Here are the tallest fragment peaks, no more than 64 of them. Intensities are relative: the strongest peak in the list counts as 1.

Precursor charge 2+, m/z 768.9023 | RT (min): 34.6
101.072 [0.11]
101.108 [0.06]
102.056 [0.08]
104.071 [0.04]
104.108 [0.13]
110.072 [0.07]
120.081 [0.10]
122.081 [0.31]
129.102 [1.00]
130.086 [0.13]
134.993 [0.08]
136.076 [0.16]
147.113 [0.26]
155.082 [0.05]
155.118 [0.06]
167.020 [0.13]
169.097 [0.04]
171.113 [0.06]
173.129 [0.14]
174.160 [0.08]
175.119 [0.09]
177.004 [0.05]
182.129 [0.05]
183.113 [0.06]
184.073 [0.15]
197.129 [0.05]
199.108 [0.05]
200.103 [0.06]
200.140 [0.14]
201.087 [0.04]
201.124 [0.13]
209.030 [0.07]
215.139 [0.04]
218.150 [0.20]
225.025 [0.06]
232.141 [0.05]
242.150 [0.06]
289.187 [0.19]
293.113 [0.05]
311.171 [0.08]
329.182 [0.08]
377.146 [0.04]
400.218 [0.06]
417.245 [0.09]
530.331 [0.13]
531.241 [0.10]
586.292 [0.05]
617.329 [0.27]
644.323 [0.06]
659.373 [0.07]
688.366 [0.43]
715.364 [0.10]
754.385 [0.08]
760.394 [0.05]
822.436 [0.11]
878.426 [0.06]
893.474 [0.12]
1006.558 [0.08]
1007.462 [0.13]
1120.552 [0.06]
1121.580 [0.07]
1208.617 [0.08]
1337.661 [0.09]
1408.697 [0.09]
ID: KAESDLAYELQAAK
Probability: 99%
PTMs: none
Calculated mass: 1535.7831 Da
Precursor error: +4.5 ppm
Backbone bonds with an ion: 13 of 13
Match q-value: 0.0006
Neutral mass: 1535.790 Da
Peak labels:
101.072 [0.11] [Q immonium]
101.108 [0.06] [a1]
102.056 [0.08] [E immonium]
104.071 [0.04] [none]
104.108 [0.13] [none]
110.072 [0.07] [none]
120.081 [0.10] [none]
122.081 [0.31] [none]
129.102 [1.00] [y1-H2O]
130.086 [0.13] [y1-NH3]
134.993 [0.08] [none]
136.076 [0.16] [Y immonium]
147.113 [0.26] [y1]
155.082 [0.05] [none]
155.118 [0.06] [none]
167.020 [0.13] [none]
169.097 [0.04] [none]
171.113 [0.06] [none]
173.129 [0.14] [none]
174.160 [0.08] [none]
175.119 [0.09] [none]
177.004 [0.05] [none]
182.129 [0.05] [b2-H2O]
183.113 [0.06] [b2-NH3]
184.073 [0.15] [none]
197.129 [0.05] [none]
199.108 [0.05] [none]
200.103 [0.06] [internal-QA]
200.140 [0.14] [b2]
201.087 [0.04] [internal-AE]
201.124 [0.13] [y2-NH3]
209.030 [0.07] [none]
215.139 [0.04] [none]
218.150 [0.20] [y2]
225.025 [0.06] [none]
232.141 [0.05] [none]
242.150 [0.06] [internal-LQ]
289.187 [0.19] [y3]
293.113 [0.05] [internal-YE]
311.171 [0.08] [b3-H2O]
329.182 [0.08] [b3]
377.146 [0.04] [none]
400.218 [0.06] [y4-NH3]
417.245 [0.09] [y4]
530.331 [0.13] [y5]
531.241 [0.10] [b5]
586.292 [0.05] [none]
617.329 [0.27] [none]
644.323 [0.06] [b6]
659.373 [0.07] [y6]
688.366 [0.43] [none]
715.364 [0.10] [b7]
754.385 [0.08] [none]
760.394 [0.05] [none]
822.436 [0.11] [y7]
878.426 [0.06] [b8]
893.474 [0.12] [y8]
1006.558 [0.08] [y9]
1007.462 [0.13] [b9]
1120.552 [0.06] [b10]
1121.580 [0.07] [y10]
1208.617 [0.08] [y11]
1337.661 [0.09] [y12]
1408.697 [0.09] [y13]

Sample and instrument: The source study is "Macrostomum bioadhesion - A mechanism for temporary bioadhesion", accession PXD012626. The sample was taken from Macrostomum lignano. Sample details: strain: DV1. The proteins had been digested by trypsin. Spectra from Q Exactive, fragmentation method HCD.